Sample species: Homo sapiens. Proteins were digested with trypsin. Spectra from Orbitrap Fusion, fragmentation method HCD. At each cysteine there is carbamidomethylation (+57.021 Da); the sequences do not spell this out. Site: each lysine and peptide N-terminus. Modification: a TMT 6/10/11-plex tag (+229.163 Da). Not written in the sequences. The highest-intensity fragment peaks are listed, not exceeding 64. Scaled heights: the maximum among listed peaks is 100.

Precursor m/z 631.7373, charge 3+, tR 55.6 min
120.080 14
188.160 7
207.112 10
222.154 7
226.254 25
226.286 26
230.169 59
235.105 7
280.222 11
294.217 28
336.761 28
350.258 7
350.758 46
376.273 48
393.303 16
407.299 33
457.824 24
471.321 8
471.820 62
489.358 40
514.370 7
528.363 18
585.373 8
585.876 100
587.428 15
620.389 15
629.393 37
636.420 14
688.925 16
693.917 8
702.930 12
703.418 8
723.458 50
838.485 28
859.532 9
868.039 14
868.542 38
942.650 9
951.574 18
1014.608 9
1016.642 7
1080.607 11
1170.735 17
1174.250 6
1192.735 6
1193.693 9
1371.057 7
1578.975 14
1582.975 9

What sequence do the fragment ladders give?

A neutral mass of 1892.190 Da follows from the precursor at m/z 631.7373 with charge 3+.

Reading from the C-terminal end, the y series starts at water plus a proton (19.018):
y1 376.273: +357.255 = K(+229.16)
y2 489.358: +113.085 = L/I
y3 636.420: +147.062 = F
y4 723.458: +87.038 = S
y5 838.485: +115.027 = D
y6 951.574: +113.089 = L/I
y7 1080.607: +129.033 = E
y8 1193.693: +113.086 = L/I
Step from the last y ion to MH+: 699.50 = a gap (could be K(+229.16) + L/I, after taking off the terminal +229.16, in either order)

b ladder from the N-terminus, baseline proton = 1.007:
b1 587.428: +586.421 = K(+229.16) with the terminal +229.16
b? 1170.735: +583.307 = a gap that this step does not resolve

Across the two ladders, b 587.428 to the complement of y 1193.693: 113.08 = L/I

The match is the peptide KLLELDSFLK. Its calculated mass is 1892.196 Da. The ladders do not distinguish L from I.

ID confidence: 99%
Explained peaks: 120.08 [imm(F)] | 207.11 [int SF-CO] | 230.17 [cleaved tag] | 235.11 [int SF] | 294.22 [b_1²⁺] | 350.76 [b_2²⁺] | 376.27 [y_1] | 407.30 [b_3²⁺] | 471.82 [b_4²⁺] | 489.36 [y_2] | 528.36 [b_5²⁺] | 585.88 [b_6²⁺] | 587.43 [b_1] | 620.39 [b_7-H2O²⁺] | 629.39 [b_7²⁺] | 636.42 [y_3] | 693.92 [b_8-H2O²⁺] | 702.93 [b_8²⁺] | 723.46 [y_4] | 838.49 [y_5] | 951.57 [y_6] | 1080.61 [y_7] | 1170.74 [b_6] | 1193.69 [y_8]